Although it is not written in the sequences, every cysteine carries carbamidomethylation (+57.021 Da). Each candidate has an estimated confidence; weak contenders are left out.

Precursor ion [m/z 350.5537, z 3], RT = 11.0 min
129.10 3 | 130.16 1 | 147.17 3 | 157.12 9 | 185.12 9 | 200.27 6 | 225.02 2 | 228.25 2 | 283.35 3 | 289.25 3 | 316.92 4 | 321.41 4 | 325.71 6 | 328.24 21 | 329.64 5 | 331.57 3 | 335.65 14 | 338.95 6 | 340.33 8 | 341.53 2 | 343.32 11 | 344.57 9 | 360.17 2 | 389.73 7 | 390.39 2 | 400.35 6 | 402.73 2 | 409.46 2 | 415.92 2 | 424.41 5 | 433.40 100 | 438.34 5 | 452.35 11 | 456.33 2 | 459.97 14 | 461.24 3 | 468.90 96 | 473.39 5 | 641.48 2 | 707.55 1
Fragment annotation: no ion series assigned
Proposed peptide: none found
Precursor neutral mass: 1048.639 Da

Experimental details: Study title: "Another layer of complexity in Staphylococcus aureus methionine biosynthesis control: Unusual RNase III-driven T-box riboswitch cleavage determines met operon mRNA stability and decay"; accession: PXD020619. Sample source (organism): Staphylococcus aureus subsp. aureus str. Newman. The sample: strain: Newman; material: cells; medium: chemically defined medium without methionine; treatment: methionine addition after methionine deprivation; dose: 10 mM methionine; time: 240 min after methionine addition; method: Orbitrap Elite, label-free. Protease: trypsin. The fragments were produced by CID. MS2 resolution: low (0.5 m/z tolerance).